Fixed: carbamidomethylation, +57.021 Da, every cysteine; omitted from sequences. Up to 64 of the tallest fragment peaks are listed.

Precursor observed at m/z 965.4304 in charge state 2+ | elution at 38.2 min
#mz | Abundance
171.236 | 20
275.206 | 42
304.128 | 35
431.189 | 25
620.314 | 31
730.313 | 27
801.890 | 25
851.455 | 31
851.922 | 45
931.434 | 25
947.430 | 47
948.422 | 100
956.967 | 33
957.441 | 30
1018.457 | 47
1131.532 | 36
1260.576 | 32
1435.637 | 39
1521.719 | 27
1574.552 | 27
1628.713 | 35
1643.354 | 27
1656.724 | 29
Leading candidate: SSFSSSSELSSSHGPGFSR
Probability correct: 0.90
Mods: none | Theoretical neutral mass: 1928.8500 Da | Explained intensity: 28% | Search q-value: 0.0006 | Order not shown by the fragments: S1-S4, S11-H13, G14-R19
Assignments: y6 = 620.314, y9 = 931.434, y10 = 1018.457, y11 = 1131.532, y12 = 1260.576, y15 = 1521.719, b3-H2O = 304.128

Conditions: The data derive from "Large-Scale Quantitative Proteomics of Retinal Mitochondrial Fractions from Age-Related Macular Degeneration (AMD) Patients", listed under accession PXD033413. Organism(s): Homo sapiens. Experimental condition: material: retinal pigment epithelium, organelle-enriched fraction; clinical group: early AMD (Minnesota Grading System stage 2). Protease used: trypsin. Spectra were acquired on Orbitrap Fusion Lumos.